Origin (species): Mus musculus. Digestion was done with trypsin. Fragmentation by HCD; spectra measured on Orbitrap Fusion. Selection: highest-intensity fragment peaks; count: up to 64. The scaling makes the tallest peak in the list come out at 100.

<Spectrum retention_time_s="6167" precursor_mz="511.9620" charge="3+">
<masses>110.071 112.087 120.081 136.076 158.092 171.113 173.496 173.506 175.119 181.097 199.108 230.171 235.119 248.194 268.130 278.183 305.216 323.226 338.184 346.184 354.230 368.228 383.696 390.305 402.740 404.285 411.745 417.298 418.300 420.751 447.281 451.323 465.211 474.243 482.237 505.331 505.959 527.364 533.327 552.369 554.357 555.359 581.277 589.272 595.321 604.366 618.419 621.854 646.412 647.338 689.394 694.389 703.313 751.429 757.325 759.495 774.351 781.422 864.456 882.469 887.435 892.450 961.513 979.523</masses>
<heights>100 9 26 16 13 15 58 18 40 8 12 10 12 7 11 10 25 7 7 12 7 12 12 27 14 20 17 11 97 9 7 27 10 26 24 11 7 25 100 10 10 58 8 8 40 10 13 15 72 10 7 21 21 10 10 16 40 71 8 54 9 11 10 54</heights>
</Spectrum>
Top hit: (+304.21)-IHPTSVISGYR - near certain
Modified residues: a TMTpro tag on the N-terminus
Elemental formula: C63[13C]7H113N17[15N]2O19
Theoretical neutral mass: 1532.8636 Da
Share of listed intensity explained: 55%
Cleavages seen: 9 of 10
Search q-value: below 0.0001
From protein: T-complex protein 1 subunit alpha (Tcp1, P11983)
Species: Mus musculus
Stretches of unproven order: S8-G9
Assigned peaks: immonium H = 110.071, immonium R-NH3 = 112.087, immonium Y = 136.076, y1-NH3 = 158.092, internal PT-CO = 171.113, y1 = 175.119, internal PT-H2O = 181.097, internal PT = 199.108, internal HP = 235.119, b2²⁺ = 278.183, cleaved tag = 305.216, y2 = 338.184, b4-H2O²⁺ = 368.228, a1 = 390.305, b5-H2O²⁺ = 411.745, b1 = 418.300, b5²⁺ = 420.751, y4-NH3 = 465.211, y4 = 482.237, parent-H2O³⁺ = 505.959, a2 = 527.364, b2 = 555.359, y5 = 595.321, y6 = 694.389, y7 = 781.422, y8-H2O = 864.456, y8 = 882.469, y9-H2O = 961.513, y9 = 979.523